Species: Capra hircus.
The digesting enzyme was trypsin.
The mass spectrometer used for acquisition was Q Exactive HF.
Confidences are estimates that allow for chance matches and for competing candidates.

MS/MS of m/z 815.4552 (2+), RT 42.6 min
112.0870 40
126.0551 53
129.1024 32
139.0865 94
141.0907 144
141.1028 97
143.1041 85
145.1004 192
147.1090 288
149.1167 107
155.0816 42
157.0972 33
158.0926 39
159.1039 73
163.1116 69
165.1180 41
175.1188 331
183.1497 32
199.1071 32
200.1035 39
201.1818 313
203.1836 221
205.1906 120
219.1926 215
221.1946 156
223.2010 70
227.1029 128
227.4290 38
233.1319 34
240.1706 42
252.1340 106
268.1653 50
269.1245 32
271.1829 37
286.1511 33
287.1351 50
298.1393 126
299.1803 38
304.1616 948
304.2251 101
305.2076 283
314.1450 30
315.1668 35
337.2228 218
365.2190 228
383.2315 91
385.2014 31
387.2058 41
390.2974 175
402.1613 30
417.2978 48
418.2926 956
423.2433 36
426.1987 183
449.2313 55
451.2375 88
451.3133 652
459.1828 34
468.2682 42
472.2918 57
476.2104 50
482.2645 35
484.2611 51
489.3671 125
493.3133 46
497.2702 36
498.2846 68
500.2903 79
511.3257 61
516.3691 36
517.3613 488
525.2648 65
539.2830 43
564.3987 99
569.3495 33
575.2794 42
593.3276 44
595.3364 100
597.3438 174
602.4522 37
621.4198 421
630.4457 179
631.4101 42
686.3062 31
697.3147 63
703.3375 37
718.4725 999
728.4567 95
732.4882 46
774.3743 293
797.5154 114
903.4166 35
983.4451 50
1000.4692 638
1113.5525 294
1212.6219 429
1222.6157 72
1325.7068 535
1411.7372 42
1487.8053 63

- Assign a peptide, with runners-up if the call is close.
  [iTRAQ8plex]-LVLPEAQVGDER
Reliability: 99%
Not ruled out: none

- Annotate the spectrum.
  {"immonium R-NH3": 112.0870, "y1-NH3": 158.0926, "y1": 175.1188, "y2-H2O": 286.1511, "y2-NH3": 287.1351, "internal-PEA": 298.1393, "y2": 304.1616, "a1": 390.2974, "y3-NH3": 402.1613, "b1": 418.2926, "internal-PEAQ": 426.1987, "y4-NH3": 459.1828, "y4": 476.2104, "a2": 489.3671, "b2": 517.3613, "internal-PEAQV": 525.2648, "y5": 575.2794, "a3": 602.4522, "b3": 630.4457, "y6-NH3": 686.3062, "y6": 703.3375, "y7": 774.3743, "y8": 903.4166, "y9-NH3": 983.4451, "y9": 1000.4692, "y10": 1113.5525, "y11": 1212.6219}

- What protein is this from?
  Basal cell adhesion molecule (BCAM, A0A452FCR1), residues 110 to 121 (not unique: other genes encoding it, 1).

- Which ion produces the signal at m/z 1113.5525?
  m/z 1113.5525 represents y10, namely the last 10 residues (LPEAQVGDER), charge 1+.